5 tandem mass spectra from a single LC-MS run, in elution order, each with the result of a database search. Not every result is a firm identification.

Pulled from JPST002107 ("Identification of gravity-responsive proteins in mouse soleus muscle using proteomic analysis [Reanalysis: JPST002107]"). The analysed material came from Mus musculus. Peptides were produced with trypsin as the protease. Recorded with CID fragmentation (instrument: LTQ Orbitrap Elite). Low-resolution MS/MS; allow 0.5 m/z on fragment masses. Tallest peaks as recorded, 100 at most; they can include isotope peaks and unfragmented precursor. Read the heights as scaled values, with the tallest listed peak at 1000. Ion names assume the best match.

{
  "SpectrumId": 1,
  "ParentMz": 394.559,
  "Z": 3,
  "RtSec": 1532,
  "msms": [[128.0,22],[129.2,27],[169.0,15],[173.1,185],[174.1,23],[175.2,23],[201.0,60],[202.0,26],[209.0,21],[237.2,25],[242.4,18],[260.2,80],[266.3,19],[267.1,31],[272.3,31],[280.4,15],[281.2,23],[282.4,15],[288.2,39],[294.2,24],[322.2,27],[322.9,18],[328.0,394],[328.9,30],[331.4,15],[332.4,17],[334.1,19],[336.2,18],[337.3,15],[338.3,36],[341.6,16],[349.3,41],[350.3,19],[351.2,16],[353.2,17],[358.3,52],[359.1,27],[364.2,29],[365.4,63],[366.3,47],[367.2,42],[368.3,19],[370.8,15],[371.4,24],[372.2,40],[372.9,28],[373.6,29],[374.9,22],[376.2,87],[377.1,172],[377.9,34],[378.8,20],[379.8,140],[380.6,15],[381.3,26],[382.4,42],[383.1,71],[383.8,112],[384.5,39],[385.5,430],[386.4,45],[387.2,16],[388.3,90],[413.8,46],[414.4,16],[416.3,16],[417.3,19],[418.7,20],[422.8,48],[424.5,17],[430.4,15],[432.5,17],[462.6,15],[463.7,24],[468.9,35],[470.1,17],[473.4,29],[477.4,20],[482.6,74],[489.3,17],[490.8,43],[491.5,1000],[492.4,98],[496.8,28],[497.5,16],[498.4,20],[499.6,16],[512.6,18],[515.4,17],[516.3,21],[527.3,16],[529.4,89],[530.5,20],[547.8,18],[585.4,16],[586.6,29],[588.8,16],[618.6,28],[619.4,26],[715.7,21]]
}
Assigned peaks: 173.1 = a2, 201.0 = b2, 288.2 = y2, 328.0 = y7(3+), 338.3 = b3, 473.4 = y3, 491.5 = y7(2+)
Peptide: SIHELEK[Carbamidomethyl]IR (doubtful, 35%); else SIHELE[Carbamidomethyl]KIR (doubtful, 15%)
Too few site-determining ions to place the modification firmly.

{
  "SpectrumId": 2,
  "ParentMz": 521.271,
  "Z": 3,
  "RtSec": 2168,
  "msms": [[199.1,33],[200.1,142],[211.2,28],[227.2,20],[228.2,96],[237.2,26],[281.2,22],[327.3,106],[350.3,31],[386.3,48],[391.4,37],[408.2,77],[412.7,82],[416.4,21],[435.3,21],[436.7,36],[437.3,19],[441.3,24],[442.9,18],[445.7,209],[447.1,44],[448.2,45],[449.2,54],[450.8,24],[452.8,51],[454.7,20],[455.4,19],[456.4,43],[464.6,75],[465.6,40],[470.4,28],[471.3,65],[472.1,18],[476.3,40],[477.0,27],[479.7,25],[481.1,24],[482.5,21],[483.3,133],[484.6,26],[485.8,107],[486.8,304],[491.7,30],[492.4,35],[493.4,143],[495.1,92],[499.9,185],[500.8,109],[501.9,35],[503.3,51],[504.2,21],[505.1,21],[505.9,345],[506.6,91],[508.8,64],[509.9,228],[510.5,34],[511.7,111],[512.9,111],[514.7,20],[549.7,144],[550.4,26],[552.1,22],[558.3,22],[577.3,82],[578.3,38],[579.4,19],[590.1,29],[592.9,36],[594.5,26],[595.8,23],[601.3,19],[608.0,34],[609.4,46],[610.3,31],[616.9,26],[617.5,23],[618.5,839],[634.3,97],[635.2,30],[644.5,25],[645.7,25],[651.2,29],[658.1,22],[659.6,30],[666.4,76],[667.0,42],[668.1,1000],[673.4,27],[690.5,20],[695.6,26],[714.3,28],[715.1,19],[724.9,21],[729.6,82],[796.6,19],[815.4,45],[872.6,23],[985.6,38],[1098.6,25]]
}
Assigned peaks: 200.1 = a2, 211.2 = b2-NH3, 228.2 = b2, 327.3 = b3, 386.3 = y6(2+), 412.7 = y10(3+), 445.7 = y11(3+), 448.2 = y3, 483.3 = y12(3+), 493.4 = y8(2+) or b9(2+), 549.7 = y9(2+), 577.3 = y4, 578.3 = y4 13C, 618.5 = y10(2+), 634.3 = y5, 635.2 = y5 13C, 668.1 = y11(2+), 690.5 = b6, 985.6 = b9, 1098.6 = y9
Peptide: NLVHIITHGEEK[Carbamidomethyl]D (doubtful, 30%); else NLVHIITHGEE[Carbamidomethyl]KD (doubtful, 25%); else NLVHIITHGE[Carbamidomethyl]EKD (doubtful, 10%)
Too few site-determining ions to place the modification firmly.

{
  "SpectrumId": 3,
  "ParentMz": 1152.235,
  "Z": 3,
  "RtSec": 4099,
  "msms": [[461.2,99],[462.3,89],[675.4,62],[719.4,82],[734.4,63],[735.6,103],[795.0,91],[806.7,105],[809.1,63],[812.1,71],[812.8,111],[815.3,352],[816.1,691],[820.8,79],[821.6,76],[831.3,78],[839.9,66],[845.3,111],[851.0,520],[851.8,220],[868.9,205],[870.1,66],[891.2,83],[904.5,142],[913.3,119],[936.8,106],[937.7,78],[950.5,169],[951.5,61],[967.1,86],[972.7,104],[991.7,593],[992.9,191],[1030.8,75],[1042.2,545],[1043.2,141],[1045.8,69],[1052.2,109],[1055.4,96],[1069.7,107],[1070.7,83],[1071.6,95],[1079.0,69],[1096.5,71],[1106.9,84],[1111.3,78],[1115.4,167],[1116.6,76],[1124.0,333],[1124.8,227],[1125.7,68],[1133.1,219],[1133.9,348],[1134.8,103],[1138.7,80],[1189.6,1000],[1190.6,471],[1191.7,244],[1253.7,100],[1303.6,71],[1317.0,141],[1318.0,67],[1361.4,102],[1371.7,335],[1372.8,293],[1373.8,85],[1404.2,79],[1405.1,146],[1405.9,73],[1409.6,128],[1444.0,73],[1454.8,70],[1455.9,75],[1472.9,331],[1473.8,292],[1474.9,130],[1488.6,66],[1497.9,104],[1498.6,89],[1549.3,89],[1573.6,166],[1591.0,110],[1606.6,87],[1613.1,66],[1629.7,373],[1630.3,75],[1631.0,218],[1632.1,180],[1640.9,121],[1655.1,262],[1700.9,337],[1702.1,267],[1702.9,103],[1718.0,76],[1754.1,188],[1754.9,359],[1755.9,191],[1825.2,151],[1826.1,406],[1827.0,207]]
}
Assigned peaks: 461.2 = y4, 734.4 = y7, 815.3 = y16(2+), 851.0 = y17(2+), 913.3 = b16(2+), 950.5 = y9, 951.5 = y9 13C, 991.7 = y20(2+), 1042.2 = y21(2+), 1124.0 = b20-H2O(2+), 1133.1 = b20(2+), 1189.6 = y12, 1190.6 = y12 13C, 1371.7 = b11, 1372.8 = b11 13C, 1404.2 = b26(2+), 1409.6 = y27(2+), 1454.8 = b12-H2O, 1472.9 = b12, 1473.8 = b12 13C, 1629.7 = y16, 1640.9 = b14, 1700.9 = y17, 1702.1 = y17 13C
Peptide: FFNEVFRDSTQTPAIAPQSQPAATDSSVSVQK selected as M+1 (tentative, 40%); else FFNEVFRDSTQ[Deamidated]TPAIAPQSQPAATDSSVSVQK (doubtful, 20%); else FFNEVFR[Deamidated]DSTQTPAIAPQSQPAATDSSVSVQK (doubtful, 20%); else FFN[Deamidated]EVFRDSTQTPAIAPQSQPAATDSSVSVQK (doubtful, 5%)

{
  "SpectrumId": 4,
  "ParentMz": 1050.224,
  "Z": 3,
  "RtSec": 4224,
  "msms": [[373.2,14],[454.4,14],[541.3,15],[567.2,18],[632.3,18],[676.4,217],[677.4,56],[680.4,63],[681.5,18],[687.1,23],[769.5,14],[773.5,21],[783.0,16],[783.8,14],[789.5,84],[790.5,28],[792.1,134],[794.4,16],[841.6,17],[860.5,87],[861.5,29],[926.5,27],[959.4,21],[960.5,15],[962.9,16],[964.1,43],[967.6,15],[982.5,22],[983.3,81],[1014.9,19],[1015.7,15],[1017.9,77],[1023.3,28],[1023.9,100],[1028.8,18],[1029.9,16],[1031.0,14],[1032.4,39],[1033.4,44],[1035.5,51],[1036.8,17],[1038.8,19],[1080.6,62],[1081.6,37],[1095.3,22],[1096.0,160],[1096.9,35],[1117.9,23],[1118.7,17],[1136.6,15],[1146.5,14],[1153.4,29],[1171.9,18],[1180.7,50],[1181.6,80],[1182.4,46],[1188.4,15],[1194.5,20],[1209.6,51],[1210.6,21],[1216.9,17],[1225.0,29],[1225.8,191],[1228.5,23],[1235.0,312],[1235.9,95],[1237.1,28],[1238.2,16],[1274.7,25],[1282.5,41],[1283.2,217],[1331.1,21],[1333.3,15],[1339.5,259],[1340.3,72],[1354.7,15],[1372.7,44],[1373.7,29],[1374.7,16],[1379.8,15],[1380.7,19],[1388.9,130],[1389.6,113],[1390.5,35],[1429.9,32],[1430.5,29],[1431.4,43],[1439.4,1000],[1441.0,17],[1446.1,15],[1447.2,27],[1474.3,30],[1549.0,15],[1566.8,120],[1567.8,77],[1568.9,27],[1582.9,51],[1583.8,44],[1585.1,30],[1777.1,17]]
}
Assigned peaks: 680.4 = y6, 681.5 = y6 13C, 773.5 = b7, 1023.9 = y19(2+), 1033.4 = y9, 1080.6 = y20(2+), 1235.0 = b23(2+), 1274.7 = y11, 1439.4 = b27(2+)
Peptide: STTLRVDQ[Deamidated]SILTGESVSVIKHTDPVPDPR (tentative, 60%); else STTLRVDQSILTGESVSVIKHTDPVPDPR selected as M+1 (doubtful, 25%)
Deamidation and a 13C precursor both add about 1 Da.

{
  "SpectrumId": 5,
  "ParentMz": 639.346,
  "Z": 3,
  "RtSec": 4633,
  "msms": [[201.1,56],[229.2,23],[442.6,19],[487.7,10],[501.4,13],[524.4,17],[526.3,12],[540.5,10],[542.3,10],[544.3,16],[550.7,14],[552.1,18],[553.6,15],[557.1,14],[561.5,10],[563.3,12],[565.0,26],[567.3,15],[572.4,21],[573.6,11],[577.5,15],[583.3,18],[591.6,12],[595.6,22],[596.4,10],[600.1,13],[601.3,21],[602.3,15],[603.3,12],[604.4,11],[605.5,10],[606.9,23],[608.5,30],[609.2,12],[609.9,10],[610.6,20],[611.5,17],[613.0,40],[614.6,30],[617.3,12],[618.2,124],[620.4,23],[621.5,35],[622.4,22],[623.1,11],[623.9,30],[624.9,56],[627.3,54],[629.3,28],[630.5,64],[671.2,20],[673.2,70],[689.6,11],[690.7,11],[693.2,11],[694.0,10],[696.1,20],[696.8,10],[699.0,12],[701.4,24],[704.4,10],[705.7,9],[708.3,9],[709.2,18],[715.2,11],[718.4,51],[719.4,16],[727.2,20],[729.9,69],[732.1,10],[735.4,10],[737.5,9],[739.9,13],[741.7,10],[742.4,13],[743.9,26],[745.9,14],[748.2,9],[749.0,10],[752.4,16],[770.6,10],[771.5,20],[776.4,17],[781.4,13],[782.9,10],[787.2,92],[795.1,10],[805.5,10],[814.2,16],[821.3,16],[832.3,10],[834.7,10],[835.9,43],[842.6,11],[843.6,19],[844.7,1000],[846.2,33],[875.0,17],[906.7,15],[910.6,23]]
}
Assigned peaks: 201.1 = a2, 229.2 = b2, 608.5 = y10(2+), 701.4 = b6, 787.2 = y13(2+), 844.7 = y14(2+)
Peptide: DIDDLELTLAKVEK[Carbamidomethyl]EK (tentative, 40%); else DIDDLELTLAKVE[Carbamidomethyl]KEK (doubtful, 15%); else DIDDLELTLAKVEKE[Carbamidomethyl]K (doubtful, 10%); else DIDDLELTLAK[Carbamidomethyl]VEKEK (doubtful, 5%)
Too few site-determining ions to place the modification firmly.